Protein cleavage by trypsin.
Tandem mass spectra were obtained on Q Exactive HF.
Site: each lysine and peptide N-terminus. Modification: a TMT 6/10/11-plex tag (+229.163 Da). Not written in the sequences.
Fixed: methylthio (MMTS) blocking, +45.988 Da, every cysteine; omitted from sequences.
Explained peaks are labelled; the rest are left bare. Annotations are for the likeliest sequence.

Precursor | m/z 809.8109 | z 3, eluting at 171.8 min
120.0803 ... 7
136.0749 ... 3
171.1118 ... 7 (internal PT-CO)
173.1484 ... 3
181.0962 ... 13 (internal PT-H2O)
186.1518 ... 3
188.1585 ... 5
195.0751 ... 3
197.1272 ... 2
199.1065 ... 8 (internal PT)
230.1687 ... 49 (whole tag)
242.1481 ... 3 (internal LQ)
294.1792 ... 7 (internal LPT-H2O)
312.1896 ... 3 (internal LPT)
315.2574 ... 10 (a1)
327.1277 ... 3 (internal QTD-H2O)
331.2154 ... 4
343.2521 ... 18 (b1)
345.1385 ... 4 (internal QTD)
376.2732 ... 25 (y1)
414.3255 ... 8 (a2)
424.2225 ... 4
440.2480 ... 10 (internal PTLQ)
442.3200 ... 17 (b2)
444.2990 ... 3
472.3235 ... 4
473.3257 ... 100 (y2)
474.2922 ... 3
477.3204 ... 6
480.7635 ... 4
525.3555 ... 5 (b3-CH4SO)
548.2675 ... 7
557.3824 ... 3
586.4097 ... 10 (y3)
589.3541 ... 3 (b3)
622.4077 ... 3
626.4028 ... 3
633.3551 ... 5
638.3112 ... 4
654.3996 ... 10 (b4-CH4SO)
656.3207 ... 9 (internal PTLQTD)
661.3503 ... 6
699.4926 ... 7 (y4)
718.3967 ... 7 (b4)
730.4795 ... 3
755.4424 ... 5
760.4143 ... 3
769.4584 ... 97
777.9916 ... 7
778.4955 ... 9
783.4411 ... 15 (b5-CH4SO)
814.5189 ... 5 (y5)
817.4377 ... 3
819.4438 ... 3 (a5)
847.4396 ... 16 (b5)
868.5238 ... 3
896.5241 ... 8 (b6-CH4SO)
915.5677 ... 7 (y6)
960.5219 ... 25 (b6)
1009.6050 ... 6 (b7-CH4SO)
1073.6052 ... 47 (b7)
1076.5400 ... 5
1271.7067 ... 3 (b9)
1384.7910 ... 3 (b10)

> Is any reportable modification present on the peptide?
Yes, it is modified: oxidation on M3.

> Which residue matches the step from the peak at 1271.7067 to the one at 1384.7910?
The gap amounts to 113.0843; the matching residue is leucine or isoleucine (L/I) at residue mass 113.0841.

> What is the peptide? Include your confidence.
LVM[+15.9949]EELLPTLQTDLLPK, 99%

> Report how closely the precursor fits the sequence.
From the calculated m/z, 809.8110, an error of -0.1 ppm follows.

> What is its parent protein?
Protein Niban 1 (Niban1, Q3UW53, Mus musculus), residues 243 to 259 (shared; other genes: 1).

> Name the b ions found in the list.
b1, b2, b3, b4, b5, b6, b7, b9 and b10.

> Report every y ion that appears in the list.
y1, y2, y3, y4, y5 and y6.